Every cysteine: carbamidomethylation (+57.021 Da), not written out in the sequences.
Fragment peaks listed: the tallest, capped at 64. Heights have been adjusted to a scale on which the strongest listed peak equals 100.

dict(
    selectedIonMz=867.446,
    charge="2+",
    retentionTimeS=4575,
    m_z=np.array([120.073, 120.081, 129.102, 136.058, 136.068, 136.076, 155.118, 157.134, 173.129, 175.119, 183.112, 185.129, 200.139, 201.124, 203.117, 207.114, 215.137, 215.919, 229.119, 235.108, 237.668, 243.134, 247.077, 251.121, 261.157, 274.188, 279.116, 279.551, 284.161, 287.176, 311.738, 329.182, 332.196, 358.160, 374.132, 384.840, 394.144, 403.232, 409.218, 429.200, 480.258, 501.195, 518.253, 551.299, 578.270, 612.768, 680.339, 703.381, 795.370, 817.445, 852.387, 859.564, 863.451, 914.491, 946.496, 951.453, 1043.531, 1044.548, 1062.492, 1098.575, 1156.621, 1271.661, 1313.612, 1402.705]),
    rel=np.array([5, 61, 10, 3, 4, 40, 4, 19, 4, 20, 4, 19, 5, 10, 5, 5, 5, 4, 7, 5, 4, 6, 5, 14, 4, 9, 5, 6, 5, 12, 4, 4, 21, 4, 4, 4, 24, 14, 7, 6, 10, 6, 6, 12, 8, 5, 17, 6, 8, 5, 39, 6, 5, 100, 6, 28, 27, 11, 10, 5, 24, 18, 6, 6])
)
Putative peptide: AIFMDLEPSVIDEVR
Certainty: 0.55
Not ruled out: AIFMDLEPTVVDEVR, probability 0.45
More than one sequence is compatible with the scan.
Observed mass: 1732.877 Da
Peak assignments under the best match:
immonium F	120.081
a2	157.134
y1	175.119
b2	185.129
internal DL-CO	201.124
internal LE-CO	215.137
internal DL	229.119
internal LE	243.134
internal MD	247.077
internal FM-CO	251.121
y2	274.188
internal FM	279.116
internal PSV	284.161
b3	332.196
internal DLE	358.160
internal FMD	394.144
y3	403.232
y7^2	409.218
y4	518.253
b5	578.270
y7	817.445
y8	914.491
y9	1043.531
y10	1156.621
y11	1271.661
y12	1402.705

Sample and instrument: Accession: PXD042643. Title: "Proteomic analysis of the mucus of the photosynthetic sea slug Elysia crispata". The sample was sourced from Elysia crispata. Recorded for this sample: material: mucus; time: adult. The protease used was trypsin. Measured on Q Exactive (HCD).